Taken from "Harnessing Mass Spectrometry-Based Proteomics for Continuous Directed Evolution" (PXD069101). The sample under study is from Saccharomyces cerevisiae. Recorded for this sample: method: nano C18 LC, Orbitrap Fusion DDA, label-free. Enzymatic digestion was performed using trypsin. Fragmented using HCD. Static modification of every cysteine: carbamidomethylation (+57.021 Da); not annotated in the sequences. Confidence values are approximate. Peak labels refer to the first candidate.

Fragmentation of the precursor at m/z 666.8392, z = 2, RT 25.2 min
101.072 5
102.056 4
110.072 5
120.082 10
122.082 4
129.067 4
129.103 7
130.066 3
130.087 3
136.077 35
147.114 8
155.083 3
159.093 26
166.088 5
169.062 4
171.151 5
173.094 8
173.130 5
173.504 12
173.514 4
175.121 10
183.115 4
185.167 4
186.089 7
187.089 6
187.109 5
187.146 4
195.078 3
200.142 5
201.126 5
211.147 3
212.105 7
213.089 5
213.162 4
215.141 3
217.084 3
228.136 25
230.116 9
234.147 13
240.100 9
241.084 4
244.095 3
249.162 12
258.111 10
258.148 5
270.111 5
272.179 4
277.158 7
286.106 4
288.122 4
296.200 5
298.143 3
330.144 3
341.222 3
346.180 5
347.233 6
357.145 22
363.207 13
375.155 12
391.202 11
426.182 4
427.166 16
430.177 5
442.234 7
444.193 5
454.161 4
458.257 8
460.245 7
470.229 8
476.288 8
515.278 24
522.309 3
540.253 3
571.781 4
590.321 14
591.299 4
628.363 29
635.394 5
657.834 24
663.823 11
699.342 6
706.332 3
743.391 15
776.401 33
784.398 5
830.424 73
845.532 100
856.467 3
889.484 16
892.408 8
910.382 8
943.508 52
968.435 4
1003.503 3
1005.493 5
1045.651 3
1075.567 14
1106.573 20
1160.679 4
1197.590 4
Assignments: y1 at 147.114, y2 at 234.147, y3 at 347.233, y5 at 590.321, y6 at 776.401, y7 at 889.484, y8 at 1075.567, b2 at 258.111, b3 at 444.193, y1-H2O at 129.103, y1-NH3 at 130.087, b2-H2O at 240.100, b2-NH3 at 241.084, b3-H2O at 426.182, b3-NH3 at 427.166, b4-NH3 at 540.253, b7-H2O at 968.435, a1 at 101.072, a2 at 230.116, p-H2O(2+) at 657.834, internal-WNE at 430.177, imm E at 102.056, imm W at 159.093
Interpretation: QEWLWNELSK
Est. probability: 0.99
Also possible: none in contention
Theoretical neutral mass: 1331.6510 Da; Precursor mass error: +9.6 ppm; Bond coverage: 7 of 9; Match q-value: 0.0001; Protein match: Pyruvate decarboxylase isozyme 3 (PDC6, P26263); Location: 367-376; Species: Saccharomyces cerevisiae
Looks chimeric with: GGLYLSDIGPWR, 2+, precursor 667.36. Ions: y1 at 175.121, b3 at 228.136, b4 at 391.202, y3 at 458.257, y4 at 515.278, y5 at 628.363, y6 at 743.391, y7 at 830.424, y8 at 943.508, y9 at 1106.573